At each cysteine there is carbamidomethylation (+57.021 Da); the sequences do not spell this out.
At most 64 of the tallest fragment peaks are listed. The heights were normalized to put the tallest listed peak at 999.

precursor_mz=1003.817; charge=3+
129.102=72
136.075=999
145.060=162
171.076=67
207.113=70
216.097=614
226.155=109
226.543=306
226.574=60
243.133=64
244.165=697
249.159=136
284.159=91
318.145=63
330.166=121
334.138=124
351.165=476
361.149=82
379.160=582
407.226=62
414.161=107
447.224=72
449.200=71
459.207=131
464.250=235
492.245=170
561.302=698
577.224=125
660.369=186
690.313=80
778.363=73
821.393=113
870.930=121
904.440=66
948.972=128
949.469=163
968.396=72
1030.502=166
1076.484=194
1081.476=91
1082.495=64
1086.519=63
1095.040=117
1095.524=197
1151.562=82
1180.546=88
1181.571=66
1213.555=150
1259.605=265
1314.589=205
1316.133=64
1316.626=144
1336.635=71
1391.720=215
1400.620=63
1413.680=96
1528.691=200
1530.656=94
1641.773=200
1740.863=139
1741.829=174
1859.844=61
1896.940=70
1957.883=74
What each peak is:
244.17 → y2
407.23 → y3
464.25 → y4
561.30 → y5
660.37 → y6
904.44 → y8
1076.48 → y10
1213.56 → y11
1314.59 → y12
1413.68 → y13
1528.69 → y14
1641.77 → y15
1740.86 → y16
870.93 → y16²⁺
1896.94 → y18
948.97 → y18²⁺
1030.50 → y19²⁺
1095.04 → y20²⁺
1151.56 → y21²⁺
1259.61 → y23²⁺
1316.13 → y24²⁺
145.06 → b2
216.10 → b3
379.16 → b4
492.25 → b5
821.39 → b8
129.10 → y1-H2O
226.16 → y2-H2O
447.22 → y4-NH3
1086.52 → y20-NH3²⁺
361.15 → b4-H2O
690.31 → b7-H2O
351.17 → a4
243.13 → int EI
318.15 → int PGY
330.17 → int ISE
449.20 → int EYGV
459.21 → int SEIE
136.08 → immonium Y
949.47 → y18²⁺ 13C
1316.63 → y24²⁺ 13C
Proposed sequence: SGAYISEIEYGVVIDVTHGDEDVPGYPK
Estimated probability: 0.99
Modified residues: none; Theoretical neutral mass: 3008.4291 Da; Explained intensity: 77%; Backbone bonds with an ion: 21 of 27; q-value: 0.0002; Protein: M42 family peptidase (CBS1_04255, A0ABX5QRF8); Protein positions: 218-245; Precursor neutral mass: 3008.429 Da; Order taken from the database: S1-G2, S6-E7, G11-V12, G19-D20, E21-D22, P27-K28

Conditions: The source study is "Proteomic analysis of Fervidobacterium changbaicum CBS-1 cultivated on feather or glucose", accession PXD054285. Sample from Fervidobacterium changbaicum. Conditions of this sample: strain: CBS-1; genome: CP026721. The protease here was trypsin. MS used: Orbitrap Exploris 480.